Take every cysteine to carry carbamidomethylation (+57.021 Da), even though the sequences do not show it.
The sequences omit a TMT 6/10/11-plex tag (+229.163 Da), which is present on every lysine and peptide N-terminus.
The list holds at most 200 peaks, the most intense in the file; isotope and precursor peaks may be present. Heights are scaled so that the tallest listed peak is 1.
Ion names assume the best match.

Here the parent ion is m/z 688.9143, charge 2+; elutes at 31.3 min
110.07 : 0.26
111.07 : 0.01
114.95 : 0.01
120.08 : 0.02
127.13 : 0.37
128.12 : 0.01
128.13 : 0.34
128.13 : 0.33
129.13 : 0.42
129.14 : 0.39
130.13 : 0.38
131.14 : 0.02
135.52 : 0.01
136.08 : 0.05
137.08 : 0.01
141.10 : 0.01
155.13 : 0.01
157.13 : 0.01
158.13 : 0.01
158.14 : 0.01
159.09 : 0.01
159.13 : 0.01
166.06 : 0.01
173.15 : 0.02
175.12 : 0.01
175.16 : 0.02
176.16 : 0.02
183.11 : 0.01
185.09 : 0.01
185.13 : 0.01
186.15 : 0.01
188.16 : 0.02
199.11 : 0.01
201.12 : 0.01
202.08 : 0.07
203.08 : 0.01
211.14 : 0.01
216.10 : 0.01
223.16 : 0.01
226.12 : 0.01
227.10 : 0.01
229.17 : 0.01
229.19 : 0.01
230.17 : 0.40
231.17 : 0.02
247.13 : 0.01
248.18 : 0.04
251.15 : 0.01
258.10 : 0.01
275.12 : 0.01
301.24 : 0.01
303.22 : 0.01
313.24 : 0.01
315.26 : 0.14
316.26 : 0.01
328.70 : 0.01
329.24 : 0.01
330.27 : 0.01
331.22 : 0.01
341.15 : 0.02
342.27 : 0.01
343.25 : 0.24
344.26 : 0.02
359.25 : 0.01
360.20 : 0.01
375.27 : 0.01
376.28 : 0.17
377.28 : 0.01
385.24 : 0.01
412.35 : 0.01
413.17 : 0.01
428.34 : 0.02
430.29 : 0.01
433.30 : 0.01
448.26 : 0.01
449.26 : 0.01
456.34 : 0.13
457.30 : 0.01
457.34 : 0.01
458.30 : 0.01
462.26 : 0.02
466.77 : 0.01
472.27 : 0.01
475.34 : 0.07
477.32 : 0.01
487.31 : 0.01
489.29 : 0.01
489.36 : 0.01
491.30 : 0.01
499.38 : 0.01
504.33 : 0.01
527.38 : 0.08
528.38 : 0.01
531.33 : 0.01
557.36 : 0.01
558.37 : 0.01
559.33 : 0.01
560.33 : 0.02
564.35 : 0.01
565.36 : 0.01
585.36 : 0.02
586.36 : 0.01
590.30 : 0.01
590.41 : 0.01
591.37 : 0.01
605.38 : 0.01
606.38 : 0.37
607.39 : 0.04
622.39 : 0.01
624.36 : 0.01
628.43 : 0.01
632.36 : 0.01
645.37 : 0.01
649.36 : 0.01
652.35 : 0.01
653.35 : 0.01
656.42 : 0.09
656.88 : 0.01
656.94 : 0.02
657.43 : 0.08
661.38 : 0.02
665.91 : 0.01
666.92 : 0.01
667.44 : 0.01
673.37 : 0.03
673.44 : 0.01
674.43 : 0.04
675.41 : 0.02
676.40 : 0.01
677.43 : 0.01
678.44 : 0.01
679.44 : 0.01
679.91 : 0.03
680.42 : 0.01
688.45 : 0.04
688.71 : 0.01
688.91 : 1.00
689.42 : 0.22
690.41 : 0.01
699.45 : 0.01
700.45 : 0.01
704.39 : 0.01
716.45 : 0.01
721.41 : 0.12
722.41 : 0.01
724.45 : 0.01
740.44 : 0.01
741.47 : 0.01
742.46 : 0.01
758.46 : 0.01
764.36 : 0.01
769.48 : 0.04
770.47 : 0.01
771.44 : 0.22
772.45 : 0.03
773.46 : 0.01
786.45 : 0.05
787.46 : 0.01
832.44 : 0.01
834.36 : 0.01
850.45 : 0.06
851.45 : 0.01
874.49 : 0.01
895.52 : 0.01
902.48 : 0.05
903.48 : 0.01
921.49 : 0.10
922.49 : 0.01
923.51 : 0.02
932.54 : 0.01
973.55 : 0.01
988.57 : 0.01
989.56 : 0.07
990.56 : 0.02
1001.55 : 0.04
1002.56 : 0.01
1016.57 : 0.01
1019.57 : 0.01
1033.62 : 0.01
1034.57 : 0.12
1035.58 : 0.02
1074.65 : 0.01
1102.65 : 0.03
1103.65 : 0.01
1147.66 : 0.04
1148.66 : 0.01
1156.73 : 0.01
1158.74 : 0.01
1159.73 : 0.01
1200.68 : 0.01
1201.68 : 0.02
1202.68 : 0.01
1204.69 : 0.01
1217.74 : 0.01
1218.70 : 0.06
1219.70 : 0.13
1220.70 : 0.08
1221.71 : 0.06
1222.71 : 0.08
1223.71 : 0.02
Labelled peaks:
- 376.28: y1 +K
- 475.34: y2 +V
- 606.38: y3 +M
- 721.41: y4 +N(deam)
- 850.45: y5 +E
- 921.49: y6 +A
- 1034.57: y7 +I
- 343.25: b1 +I
- 456.34: b2 +I
- 527.38: b3 +A
- 656.42: b4 +E
- 771.44: b5 +N(deam)
- 902.48: b6 +M
- 1001.55: b7 +V
- 359.25: y1-NH3
- 704.39: y4-NH3
- 832.44: y5-H2O
- 1016.57: y7-H2O
- 315.26: a1
- 428.34: a2
- 499.38: a3
- 628.43: a4
- 874.49: a6
- 973.55: a7
- 679.91: prec-H2O 2+
- 688.91: prec 2+
- 157.13: internal IA-CO
- 185.13: internal IA
- 230.17: cleaved tag
- 127.13: reporter
- 128.12: reporter
- 128.13: reporter
- 128.13: reporter
- 129.13: reporter
- 129.14: reporter
- 130.13: reporter
- 131.14: reporter
- 231.17: cleaved tag M+1
- 316.26: a1 M+1
- 344.26: b1 M+1
- 377.28: y1 M+1
- 457.34: b2 M+1
- 528.38: b3 M+1
- 607.39: y3 M+1
- 689.42: prec 2+ M+1
- 722.41: y4 M+1
- 772.45: b5 M+1
- 773.46: b5 M+2
- 903.48: b6 M+1
- 922.49: y6 M+1
- 1002.56: b7 M+1
- 1035.58: y7 M+1
First choice: IIAEN(deam)MVK
Assignment confidence: 0.99
Chemical formula: C56[13C]8H111N11[15N]2O17S
Theoretical neutral mass: 1375.8151 Da
Explained intensity: 73%
Bond coverage: 7 of 7

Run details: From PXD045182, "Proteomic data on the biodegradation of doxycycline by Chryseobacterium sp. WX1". In terms of species, the sample is from Chryseobacterium sp. P567. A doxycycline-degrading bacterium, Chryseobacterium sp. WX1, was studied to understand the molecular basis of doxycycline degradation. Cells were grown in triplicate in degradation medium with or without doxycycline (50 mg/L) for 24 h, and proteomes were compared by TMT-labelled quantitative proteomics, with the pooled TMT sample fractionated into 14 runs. Experimental condition: strain: WX1; material: cells; time: 24 h; medium: doxycycline degradation medium. Proteins were subjected to digestion with trypsin. Instrument and fragmentation method: Orbitrap Exploris 480, HCD.